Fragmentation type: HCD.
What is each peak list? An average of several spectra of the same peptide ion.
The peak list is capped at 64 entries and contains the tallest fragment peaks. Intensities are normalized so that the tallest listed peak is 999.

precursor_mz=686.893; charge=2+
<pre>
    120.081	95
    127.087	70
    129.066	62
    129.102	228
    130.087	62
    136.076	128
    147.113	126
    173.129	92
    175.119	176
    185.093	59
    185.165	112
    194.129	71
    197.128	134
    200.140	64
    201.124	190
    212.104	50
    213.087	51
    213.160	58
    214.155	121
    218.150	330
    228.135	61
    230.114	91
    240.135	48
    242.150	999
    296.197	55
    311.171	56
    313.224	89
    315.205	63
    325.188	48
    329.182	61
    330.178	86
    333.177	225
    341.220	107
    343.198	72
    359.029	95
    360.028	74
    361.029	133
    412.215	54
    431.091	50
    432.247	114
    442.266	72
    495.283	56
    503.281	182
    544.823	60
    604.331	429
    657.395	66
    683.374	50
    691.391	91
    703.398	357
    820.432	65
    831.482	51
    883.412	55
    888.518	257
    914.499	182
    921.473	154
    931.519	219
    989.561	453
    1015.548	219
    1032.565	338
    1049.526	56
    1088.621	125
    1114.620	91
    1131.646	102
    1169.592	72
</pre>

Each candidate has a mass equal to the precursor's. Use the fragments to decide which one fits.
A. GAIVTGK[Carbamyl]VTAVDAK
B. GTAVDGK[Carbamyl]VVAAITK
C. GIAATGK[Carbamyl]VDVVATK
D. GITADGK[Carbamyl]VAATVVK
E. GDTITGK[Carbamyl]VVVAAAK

A, sequence GAIVTGK[Carbamyl]VTAVDAK.

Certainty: 0.99
Interpreted peaks:
- b2, 129.066
- y1-H2O, 129.102
- y1-NH3, 130.087
- y1, 147.113
- int IV-CO, 185.165
- y2-H2O, 200.140
- y2-NH3, 201.124
- int IV, 213.160
- a3, 214.155
- y2, 218.150
- b3, 242.150
- a4, 313.224
- int TGK[Carbamyl], 330.178
- y3, 333.177
- b4, 341.220
- y7-H2O++, 343.198
- y4, 432.247
- b5, 442.266
- y5, 503.281
- y6, 604.331
- y7, 703.398
- y9-NH3, 914.499
- y9, 931.519
- y10-NH3, 1015.548
- y10, 1032.565
- y11-NH3, 1114.620
- y11, 1131.646